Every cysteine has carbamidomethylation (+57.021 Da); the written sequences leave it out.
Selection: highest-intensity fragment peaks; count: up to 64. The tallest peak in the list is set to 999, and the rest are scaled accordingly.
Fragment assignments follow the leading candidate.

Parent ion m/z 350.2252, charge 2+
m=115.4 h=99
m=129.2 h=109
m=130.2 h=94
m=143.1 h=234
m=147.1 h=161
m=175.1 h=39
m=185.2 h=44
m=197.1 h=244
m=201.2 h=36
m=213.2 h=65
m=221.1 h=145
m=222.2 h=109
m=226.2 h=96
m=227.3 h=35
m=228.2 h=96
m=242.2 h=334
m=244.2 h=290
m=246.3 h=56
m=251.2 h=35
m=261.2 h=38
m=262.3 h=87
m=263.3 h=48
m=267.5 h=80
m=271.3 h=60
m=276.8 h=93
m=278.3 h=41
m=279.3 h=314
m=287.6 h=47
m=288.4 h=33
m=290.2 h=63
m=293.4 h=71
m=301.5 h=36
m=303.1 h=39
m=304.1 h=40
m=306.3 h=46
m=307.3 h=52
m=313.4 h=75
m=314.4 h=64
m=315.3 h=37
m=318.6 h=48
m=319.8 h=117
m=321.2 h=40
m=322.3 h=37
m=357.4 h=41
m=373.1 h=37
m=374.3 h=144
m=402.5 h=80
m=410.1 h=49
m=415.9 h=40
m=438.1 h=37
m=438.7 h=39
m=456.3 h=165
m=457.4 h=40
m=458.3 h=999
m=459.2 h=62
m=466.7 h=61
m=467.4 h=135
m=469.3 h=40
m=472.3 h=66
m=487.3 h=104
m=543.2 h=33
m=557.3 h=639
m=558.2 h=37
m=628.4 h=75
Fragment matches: 147.1: y1 | 244.2: y2 | 357.4: y3 | 458.3: y4 | 185.2: b2 | 242.2: b3 | 456.3: b5 | 129.2: y1-H2O | 226.2: y2-H2O | 457.4: b5 isotope | 459.2: y4 isotope
Likeliest peptide: IAGTIPK
Chance of being right: 0.90
Close rivals: -
Formula: C32H58N8O9
Cleavages seen: 5 of 6
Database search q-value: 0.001

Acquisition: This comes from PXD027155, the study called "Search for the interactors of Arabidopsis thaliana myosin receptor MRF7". The sample derives from Arabidopsis thaliana. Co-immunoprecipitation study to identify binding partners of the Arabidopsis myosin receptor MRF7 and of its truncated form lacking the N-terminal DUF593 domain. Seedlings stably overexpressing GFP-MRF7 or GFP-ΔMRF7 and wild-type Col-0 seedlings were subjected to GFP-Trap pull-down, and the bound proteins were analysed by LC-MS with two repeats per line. Proteins were subjected to digestion with trypsin. Spectra were acquired by CID fragmentation; the instrument was LTQ Orbitrap Velos. MS2 resolution: low (0.5 m/z tolerance).